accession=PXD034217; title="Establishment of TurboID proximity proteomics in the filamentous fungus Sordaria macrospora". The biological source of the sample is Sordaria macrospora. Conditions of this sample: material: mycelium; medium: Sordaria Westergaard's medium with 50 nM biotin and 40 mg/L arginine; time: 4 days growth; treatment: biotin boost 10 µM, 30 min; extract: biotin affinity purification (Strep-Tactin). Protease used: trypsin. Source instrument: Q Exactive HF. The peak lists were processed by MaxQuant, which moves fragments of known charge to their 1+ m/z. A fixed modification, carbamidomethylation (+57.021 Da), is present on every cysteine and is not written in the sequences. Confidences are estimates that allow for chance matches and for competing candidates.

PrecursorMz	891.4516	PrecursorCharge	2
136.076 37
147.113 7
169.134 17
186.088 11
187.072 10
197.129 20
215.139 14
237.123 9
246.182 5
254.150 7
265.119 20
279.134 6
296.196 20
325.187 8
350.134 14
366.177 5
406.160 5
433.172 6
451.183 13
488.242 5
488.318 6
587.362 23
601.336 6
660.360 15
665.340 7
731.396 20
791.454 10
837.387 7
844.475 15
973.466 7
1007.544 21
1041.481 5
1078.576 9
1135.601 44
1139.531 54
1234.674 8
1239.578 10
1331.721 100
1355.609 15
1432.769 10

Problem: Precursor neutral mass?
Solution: The calculation (m/z − 1.00728) × 2 returns 1780.889 Da.

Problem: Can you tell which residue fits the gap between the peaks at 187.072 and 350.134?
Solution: A difference of 163.062 is observed; it matches tyrosine (Y), residue mass 163.063.

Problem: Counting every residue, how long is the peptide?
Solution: The peptide has 17 residues.

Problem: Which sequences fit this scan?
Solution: GQ[+0.9840]YTPVGAYLAGDEIVK [95%]

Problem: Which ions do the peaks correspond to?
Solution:
y1: 147.113
y2: 246.182
y6: 660.360
y7: 731.396
y8: 844.475
y9: 1007.544
y10: 1078.576
y11: 1135.601
y12: 1234.674
y13: 1331.721
y14: 1432.769
b2: 187.072
b3: 350.134
b4: 451.183
b4-18: 433.172
int PV-28: 169.134
int PV: 197.129
int YT-28: 237.123
int PVG: 254.150
int YT: 265.119
int PVGA: 325.187
int PVGAYL: 601.336
immonium Y: 136.076